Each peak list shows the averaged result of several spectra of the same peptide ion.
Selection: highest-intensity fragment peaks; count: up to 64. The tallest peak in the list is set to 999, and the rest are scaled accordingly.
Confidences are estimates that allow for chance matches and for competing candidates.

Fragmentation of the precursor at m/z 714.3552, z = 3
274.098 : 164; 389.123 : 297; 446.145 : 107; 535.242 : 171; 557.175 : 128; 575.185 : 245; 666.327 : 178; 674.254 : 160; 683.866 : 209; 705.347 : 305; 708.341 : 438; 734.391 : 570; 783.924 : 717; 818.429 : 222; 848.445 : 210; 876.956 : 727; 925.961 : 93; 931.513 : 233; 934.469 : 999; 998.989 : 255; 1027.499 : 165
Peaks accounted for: y(4)+ (535.242), y(6)+ +GI (705.347), y(7)+ +L (818.429), y(8)+ +L (931.513), y(12)++ (683.866), y(13)++ +T (734.391), y(14)++ +V (783.924), y(15)++ +E (848.445), y(16)++ +G (876.956), y(17)++ +D (934.469), y(18)++ +E (998.989), y(18)+++ (666.327), y(19)++ +G (1027.499), b(3)+ +SGE (274.098), b(4)+ +D (389.123), b(5)+ +G (446.145), b(6)+ +E (575.185), b(7)+ +V (674.254), y(17)-NH3++ (925.961), b(6)-H2O+ (557.175), p-H2O+++ (708.341)
Match: SGEDGEVTANHLLLGIWSDK, firm
PTMs: none
Monoisotopic mass: 2140.0437 Da
Share of listed intensity explained: 100%
Residues the ladder does not order: A9-L12, G15-I16, W17-K20

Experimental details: Organism of origin: Zea mays. Which fragmentation method? CID.